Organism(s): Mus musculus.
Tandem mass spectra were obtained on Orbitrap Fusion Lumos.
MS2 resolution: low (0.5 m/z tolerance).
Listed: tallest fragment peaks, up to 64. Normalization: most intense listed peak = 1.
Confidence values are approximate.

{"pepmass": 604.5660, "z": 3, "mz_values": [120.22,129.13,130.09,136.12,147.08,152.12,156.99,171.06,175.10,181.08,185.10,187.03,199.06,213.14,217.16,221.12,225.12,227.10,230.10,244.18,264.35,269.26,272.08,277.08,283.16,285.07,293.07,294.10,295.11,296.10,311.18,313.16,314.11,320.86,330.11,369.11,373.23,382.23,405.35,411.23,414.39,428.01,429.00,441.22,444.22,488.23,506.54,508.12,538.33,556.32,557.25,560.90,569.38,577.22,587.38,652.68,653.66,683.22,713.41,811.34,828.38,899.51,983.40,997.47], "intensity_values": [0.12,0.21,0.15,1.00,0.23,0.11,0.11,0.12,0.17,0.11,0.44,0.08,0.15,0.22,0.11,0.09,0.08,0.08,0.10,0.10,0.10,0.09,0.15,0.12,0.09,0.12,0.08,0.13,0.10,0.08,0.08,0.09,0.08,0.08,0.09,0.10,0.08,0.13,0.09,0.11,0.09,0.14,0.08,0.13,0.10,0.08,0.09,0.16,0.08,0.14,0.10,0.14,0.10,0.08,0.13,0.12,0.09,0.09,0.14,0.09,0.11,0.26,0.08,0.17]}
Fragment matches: 147.08 (y1), 294.10 (y2), 441.22 (y3), 221.12 (y3^2), 556.32 (y4), 506.54 (y8^2), 217.16 (b2), 713.41 (b6), 444.22 (b8^2), 129.13 (y1-18), 277.08 (y2-17), 538.33 (y4-18), 414.39 (y7-98^2), 488.23 (y12-18^3), 199.06 (b2-18), 120.22 (imm F)
Candidates: {"ESDPFHSSS[+79.9663]SDDFFK": "45%", "ESDPFHSSSS[+79.9663]DDFFK": "35%", "ESDPFHSS[+79.9663]SSDDFFK": "5%", "ESDPFHS[+79.9663]SSSDDFFK": "5%"}
Positional isomers that this scan does not fully resolve.
From protein: Epidermal growth factor receptor substrate 15-like 1 (Eps15l1, Q60902)
Residues: 663-677
Protein's organism: Mus musculus